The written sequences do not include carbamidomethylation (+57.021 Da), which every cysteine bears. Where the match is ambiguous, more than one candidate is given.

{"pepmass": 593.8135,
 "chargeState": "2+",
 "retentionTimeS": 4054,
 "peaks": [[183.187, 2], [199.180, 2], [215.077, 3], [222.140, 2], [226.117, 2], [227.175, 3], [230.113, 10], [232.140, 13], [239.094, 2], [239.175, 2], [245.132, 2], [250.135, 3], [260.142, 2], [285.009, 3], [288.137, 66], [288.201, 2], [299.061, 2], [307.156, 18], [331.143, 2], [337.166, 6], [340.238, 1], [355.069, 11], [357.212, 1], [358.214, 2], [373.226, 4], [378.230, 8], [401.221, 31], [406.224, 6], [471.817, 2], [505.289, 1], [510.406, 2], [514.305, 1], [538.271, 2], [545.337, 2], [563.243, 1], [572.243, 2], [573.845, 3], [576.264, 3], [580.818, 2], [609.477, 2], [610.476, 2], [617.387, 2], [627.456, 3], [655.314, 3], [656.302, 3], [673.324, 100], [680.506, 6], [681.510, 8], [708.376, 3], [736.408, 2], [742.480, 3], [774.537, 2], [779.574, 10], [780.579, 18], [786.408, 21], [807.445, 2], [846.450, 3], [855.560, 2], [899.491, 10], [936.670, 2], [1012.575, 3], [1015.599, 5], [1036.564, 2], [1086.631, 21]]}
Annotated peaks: 232.140 y2 +GR, 673.324 y7, 337.166 y7++, 786.408 y8 +L, 899.491 y9 +L, 1012.575 y10 +L, 288.137 b2 +(carb)-ML, 401.221 b3 +L, 514.305 b4 +L, 655.314 y7-H2O, 656.302 y7-NH3, 260.142 a2, 373.226 a3, 199.180 LL-CO internal, 227.175 LL internal, 230.113 SAA internal
Rank 1: (carb)-MLLLPSAADGR
P(correct): 0.99
Molecular formula: C50H87N15O16S
Calculated mass: 1185.6176 Da
Error: -4.3 ppm
Matched intensity: 59%
Backbone bonds with an ion: 5 of 10
Species: Homo sapiens
Residues the ladder does not order: P5-D9, G10-R11

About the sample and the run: Taxonomy: Homo sapiens. Conditions of this sample: strain: BT-474; material: cultured breast cancer cells; extract: full proteome, hydrophilic strong anion exchange fractionation; fraction: 5. Protein cleavage by trypsin. The peptide ions were fragmented by HCD.